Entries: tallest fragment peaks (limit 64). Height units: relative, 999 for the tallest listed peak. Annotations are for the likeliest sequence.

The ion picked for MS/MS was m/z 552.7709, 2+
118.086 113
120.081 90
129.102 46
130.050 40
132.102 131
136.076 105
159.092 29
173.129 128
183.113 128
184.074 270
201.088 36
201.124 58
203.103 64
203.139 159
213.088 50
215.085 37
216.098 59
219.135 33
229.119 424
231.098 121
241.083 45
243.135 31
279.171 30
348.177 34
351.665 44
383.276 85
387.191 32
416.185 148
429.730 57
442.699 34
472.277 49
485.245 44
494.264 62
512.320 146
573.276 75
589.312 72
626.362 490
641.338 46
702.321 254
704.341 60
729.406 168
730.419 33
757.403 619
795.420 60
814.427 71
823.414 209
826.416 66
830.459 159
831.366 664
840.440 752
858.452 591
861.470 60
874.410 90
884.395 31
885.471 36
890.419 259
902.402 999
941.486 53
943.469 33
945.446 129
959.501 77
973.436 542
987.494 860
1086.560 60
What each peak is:
y1 132.102
immonium W 159.092
y2 203.139
b5²⁺ 351.665
b6²⁺ 416.185
b7-H2O²⁺ 442.699
b4 573.276
b5 702.321
b6 831.366
a7 874.410
b7-H2O 884.395
b7 902.402
a8 945.446
b8 973.436
What it could be:
1. RETWEEAAL: confident, 99%
Molecular formula: C48H73N13O17
Monoisotopic mass: 1103.5247 Da
Cleavages seen: 5 of 8
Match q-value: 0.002
Protein match: Nucleotide triphosphate diphosphatase NUDT15 (NUDT15, Q9NV35)
Probably co-isolated: RLLENMTEV (2+, m/z 552.79): y1 118.086, y3 348.177, b3 383.276, b4 512.320, b5 626.362, b6 757.403, b7 858.452, b8 987.494

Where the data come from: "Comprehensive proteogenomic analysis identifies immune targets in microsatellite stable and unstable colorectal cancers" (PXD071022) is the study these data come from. The biological material was derived from Homo sapiens. Sample details: material: primary tumor tissue (colon); clinical group: colorectal adenocarcinoma; extract: HLA class I peptides (W6/32 immunoprecipitation). Data were acquired on peptides that had not been treated with a protease. Spectra were acquired on Orbitrap Ascend.